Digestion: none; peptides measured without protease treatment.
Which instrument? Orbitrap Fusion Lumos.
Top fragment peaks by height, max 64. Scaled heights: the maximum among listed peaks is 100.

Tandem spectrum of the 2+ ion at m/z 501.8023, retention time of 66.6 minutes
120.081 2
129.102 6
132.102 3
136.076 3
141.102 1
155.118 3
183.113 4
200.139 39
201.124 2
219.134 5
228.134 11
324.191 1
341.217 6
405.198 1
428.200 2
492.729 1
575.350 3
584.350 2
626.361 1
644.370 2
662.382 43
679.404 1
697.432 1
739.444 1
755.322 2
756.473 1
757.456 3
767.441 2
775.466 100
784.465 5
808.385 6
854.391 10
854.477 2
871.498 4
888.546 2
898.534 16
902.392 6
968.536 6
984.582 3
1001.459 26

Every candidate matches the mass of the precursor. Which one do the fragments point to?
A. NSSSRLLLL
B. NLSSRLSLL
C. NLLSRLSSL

Candidate C. How many b and y ions match? 3 for A, 5 for B and 12 for C.

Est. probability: 0.99
Peaks accounted for:
  132.102 y1
  200.139 a2
  201.124 y2-18
  219.134 y2
  228.134 b2
  324.191 b3-17
  341.217 b3
  575.350 y5
  584.350 b5
  644.370 y6-18
  662.382 y6
  697.432 b6
  756.473 a7
  757.456 y7-18
  767.441 b7-17
  775.466 y7
  784.465 b7
  854.477 b8-17
  871.498 b8
  888.546 y8